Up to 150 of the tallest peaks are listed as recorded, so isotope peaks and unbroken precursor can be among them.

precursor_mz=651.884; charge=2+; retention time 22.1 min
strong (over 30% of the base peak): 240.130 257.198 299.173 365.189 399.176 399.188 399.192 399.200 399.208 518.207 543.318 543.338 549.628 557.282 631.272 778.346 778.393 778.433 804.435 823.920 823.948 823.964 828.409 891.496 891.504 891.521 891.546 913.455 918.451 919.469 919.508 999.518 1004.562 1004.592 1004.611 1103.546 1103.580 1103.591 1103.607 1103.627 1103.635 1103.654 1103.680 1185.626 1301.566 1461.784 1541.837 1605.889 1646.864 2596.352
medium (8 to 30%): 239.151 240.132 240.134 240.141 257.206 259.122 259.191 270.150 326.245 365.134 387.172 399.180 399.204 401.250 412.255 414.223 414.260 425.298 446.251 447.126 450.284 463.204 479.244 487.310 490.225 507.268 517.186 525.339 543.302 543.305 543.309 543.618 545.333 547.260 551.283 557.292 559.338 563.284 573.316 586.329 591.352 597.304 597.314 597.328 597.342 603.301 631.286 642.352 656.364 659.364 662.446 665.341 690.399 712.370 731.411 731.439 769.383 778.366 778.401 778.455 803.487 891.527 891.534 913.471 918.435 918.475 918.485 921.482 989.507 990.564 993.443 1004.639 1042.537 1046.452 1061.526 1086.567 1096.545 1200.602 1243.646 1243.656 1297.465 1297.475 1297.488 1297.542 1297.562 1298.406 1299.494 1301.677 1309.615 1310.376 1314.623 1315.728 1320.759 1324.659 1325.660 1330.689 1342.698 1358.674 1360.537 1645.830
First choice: AQVIILNHPGQI
Match probability: 90%
Theoretical neutral mass: 1301.7456 Da; Share of listed intensity explained: 11%; Bonds covered: 8 of 11; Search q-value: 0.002; Measured neutral mass: 1301.753 Da; Order not shown by the fragments: A1-Q2, P9-Q11
Assignments: 299.173 -> b3 | 412.255 -> b4 | 414.223 -> y4 | 446.251 -> y8²⁺ | 525.339 -> b5 | 551.283 -> y5 | 586.329 -> b11²⁺ | 665.341 -> y6 | 778.433 -> y7 | 891.504 -> y8 | 1004.592 -> y9 | 1103.654 -> y10

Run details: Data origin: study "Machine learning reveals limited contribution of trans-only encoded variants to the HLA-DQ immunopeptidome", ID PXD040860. Sample source (organism): Homo sapiens. Conditions of this sample: run type: fraction series; strain: IHW09063; material: HLA-homozygous B lymphoblastoid cells; medium: RPMI with 15% fetal bovine serum and sodium pyruvate; extract: HLA-DQ-bound peptides (SPVL3 antibody affinity eluate); fraction: RP-HPLC fraction 21. Digestion enzyme: none used. Tandem mass spectra were obtained on TripleTOF 5600.